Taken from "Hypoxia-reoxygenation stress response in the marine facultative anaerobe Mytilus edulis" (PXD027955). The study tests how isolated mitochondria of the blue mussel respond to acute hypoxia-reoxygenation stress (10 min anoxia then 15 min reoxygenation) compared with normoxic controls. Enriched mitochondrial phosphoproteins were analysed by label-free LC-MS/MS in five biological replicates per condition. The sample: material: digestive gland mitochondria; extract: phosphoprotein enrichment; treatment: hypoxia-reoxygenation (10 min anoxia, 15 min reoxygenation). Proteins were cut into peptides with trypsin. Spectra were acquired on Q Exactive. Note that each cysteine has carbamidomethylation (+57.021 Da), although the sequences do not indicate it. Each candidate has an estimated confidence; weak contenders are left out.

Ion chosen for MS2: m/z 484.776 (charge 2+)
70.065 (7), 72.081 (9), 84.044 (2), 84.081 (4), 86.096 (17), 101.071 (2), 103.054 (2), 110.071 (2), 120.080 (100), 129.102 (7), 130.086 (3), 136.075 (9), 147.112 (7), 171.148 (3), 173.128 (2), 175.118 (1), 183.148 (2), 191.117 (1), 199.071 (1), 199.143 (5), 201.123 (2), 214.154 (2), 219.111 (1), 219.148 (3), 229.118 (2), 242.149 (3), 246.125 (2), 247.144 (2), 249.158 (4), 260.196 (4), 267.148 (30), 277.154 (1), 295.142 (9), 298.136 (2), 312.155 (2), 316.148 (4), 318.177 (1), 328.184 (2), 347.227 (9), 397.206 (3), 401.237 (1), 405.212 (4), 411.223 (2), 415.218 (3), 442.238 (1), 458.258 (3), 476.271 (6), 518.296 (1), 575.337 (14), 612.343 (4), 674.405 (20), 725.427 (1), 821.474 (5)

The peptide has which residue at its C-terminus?
Lysine, i.e. K.

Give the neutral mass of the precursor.
The calculation (m/z − 1.00728) × 2 returns 967.537 Da.

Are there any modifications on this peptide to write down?
The answer is no.

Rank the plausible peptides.
1. FFVVESLK (99%)

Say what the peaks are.
147.112 y1 +K | 260.196 y2 +L | 347.227 y3 +S | 476.271 y4 +E | 575.337 y5 +V | 674.405 y6 +V | 821.474 y7 +F | 295.142 b2 +FF | 129.102 y1-H2O | 130.086 y1-NH3 | 458.258 y4-H2O | 267.148 a2 | 171.148 int(VV-CO) | 173.128 int(SL-CO) | 199.143 int(VV) | 201.123 int(SL) | 219.148 int(FV-CO) | 229.118 int(VE) | 247.144 int(FV) | 298.136 int(VES-H2O) | 316.148 int(VES) | 328.184 int(VVE) | 415.218 int(VVES) | 72.081 imm V | 84.044 imm E-H2O | 84.081 imm K-NH3 | 86.096 imm L/I | 120.080 imm F

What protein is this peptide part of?
Citrate transport protein (MEDL_48288, A0A8S3TWG4), residues 173 to 180.

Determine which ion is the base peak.
The peak at m/z 120.080 comes from imm F, that is, the immonium ion of phenylalanine.

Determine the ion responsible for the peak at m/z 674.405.
The signal at m/z 674.405 corresponds to y6, namely the last 6 residues (VVESLK), charge 1+.